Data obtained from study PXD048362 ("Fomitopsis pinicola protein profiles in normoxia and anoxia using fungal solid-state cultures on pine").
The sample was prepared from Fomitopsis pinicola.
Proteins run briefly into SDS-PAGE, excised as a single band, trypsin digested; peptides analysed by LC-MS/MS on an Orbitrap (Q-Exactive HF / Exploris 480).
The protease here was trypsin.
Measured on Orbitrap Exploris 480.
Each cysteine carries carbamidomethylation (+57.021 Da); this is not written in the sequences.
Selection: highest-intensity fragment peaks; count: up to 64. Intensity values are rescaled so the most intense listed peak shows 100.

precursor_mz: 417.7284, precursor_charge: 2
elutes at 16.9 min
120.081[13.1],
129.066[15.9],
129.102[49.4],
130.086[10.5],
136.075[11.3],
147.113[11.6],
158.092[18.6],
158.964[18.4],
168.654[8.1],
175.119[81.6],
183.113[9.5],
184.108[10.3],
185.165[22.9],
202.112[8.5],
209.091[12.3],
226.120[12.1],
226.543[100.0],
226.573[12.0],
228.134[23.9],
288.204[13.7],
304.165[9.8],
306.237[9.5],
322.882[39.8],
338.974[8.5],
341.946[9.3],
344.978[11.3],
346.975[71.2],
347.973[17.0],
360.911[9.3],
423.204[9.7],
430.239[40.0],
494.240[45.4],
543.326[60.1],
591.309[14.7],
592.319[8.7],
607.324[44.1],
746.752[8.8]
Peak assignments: 175.12 -> y1 | 423.20 -> y3 | 494.24 -> y4 | 607.32 -> y5 | 304.17 -> y5^2 | 129.07 -> b2 | 228.13 -> b3 | 158.09 -> y1-NH3 | 430.24 -> y4-CH4SO | 543.33 -> y5-CH4SO
Match: GAVLAM[Oxidation]TR - almost certain
Modified residues: oxidation on M6
Precursor error: -0.8 ppm
Bond coverage: 5 of 7
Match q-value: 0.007
Neutral mass: 833.442 Da
Residues whose order the peaks leave open: G1-A2, M6-T7